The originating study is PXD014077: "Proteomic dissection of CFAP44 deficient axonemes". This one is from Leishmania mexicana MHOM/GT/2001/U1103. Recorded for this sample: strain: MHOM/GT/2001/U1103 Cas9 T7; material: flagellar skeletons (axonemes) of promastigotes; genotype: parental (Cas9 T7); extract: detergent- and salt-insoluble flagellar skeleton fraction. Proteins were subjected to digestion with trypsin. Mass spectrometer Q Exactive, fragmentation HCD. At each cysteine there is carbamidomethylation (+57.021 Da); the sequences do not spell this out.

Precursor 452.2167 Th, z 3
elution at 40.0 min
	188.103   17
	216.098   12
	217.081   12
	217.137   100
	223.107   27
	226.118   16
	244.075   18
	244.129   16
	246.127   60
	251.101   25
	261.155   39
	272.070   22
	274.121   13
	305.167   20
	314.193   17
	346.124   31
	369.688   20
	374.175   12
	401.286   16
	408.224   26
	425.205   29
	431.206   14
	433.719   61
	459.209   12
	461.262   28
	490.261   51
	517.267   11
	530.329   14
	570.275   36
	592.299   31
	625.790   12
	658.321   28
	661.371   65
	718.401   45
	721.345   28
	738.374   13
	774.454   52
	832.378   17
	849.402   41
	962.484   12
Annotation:
| m/z | ion |
|---|---|
| 305.167 | y4^2+ |
| 738.374 | y5 |
| 369.688 | y5^2+ |
| 433.719 | y6^2+ |
| 490.261 | y7^2+ |
| 570.275 | y8^2+ |
| 216.098 | b2 |
| 314.193 | y2-17 |
| 461.262 | y3-17 |
| 592.299 | y4-17 |
| 721.345 | y5-17 |
| 849.402 | y6-17 |
| 425.205 | y6-17^2+ |
| 962.484 | y7-17 |
| 188.103 | a2 |
First choice: NTCIQEMFRR, 0.99
Modifications: only the fixed ones
Elemental formula: C55H91N19O17S2
Calculated monoisotopic mass: 1353.6282 Da
Mass error: +0.1 ppm
Intensity explained: 37%
Peptide ends: one end was not made by the enzyme